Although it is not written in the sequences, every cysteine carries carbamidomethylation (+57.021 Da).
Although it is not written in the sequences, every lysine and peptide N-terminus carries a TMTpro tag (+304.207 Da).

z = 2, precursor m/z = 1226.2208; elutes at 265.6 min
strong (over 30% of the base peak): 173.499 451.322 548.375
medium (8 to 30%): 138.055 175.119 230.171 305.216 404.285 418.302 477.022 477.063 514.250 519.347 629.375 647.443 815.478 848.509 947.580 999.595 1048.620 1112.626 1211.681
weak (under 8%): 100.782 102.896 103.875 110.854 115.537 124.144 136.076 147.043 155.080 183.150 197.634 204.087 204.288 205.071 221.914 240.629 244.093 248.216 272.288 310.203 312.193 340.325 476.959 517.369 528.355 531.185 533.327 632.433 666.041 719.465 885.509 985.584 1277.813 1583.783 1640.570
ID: LTLSEVTGQGLCIGAVPK (confidence 0.90)
Modifications: only the fixed ones | Molecular formula: C96[13C]14H189N23[15N]4O32S | Calculated monoisotopic mass: 2450.4064 Da | Explained intensity: 38% | Cleavages seen: 10 of 17 | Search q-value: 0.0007
Explained peaks: 305.22 is intact tag; 418.30 is b1; 451.32 is y1; 519.35 is b2; 548.38 is y2; 632.43 is b3; 647.44 is y3; 719.47 is b4; 848.51 is b5; 947.58 is b6; 1048.62 is b7

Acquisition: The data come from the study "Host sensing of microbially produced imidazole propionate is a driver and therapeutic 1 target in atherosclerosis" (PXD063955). In terms of species, the sample is from Mus musculus. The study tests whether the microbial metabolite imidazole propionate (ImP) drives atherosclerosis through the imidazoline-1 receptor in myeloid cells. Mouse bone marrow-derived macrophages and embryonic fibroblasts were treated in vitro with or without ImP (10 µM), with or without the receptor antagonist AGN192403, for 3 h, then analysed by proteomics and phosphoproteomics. Peptides were generated by digestion with trypsin. Instrument: Orbitrap Fusion, HCD.